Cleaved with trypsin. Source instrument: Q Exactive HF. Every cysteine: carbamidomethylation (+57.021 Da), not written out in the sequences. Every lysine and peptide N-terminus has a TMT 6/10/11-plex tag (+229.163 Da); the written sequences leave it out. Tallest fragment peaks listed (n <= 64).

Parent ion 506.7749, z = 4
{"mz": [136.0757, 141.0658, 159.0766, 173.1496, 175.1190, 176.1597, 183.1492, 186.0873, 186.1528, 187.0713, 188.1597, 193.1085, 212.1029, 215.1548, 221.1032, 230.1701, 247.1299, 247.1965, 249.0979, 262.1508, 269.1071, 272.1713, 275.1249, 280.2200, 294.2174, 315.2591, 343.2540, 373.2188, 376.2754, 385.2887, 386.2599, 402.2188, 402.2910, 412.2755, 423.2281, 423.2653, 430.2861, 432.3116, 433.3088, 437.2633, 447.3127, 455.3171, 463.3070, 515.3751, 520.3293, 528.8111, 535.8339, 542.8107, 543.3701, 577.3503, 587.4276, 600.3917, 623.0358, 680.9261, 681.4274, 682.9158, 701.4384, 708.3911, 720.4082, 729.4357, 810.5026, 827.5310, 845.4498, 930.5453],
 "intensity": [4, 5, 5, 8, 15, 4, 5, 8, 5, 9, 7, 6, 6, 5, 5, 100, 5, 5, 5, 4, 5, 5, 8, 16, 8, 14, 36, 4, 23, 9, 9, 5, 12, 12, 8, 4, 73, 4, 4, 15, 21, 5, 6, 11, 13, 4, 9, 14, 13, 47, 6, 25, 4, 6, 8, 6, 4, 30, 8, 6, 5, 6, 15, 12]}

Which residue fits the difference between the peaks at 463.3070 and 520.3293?
Observed difference: 57.0223. Matching residue: glycine (G). Residue mass: 57.0215.

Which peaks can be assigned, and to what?
159.08: GE-CO internal | 186.09: GQ internal | 187.07: GE internal | 230.17: whole tag | 247.13: HH-CO internal | 269.11: HM internal | 275.12: HH internal | 315.26: a1 | 343.25: b1 | 376.28: y1 | 402.29: a2 | 412.28: b2-H2O | 423.23: y6²⁺ | 430.29: b2 | 463.31: y2 | 515.38: a3 | 520.33: y3 | 543.37: b3 | 577.35: y4 | 600.39: b4 | 701.44: a5 | 708.39: y5 | 729.44: b5 | 845.45: y6

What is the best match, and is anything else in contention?
LSIGEGQQHHMGGSK
How sure: almost certain

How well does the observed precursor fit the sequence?
+1.5 ppm, based on a calculated m/z of 506.7741.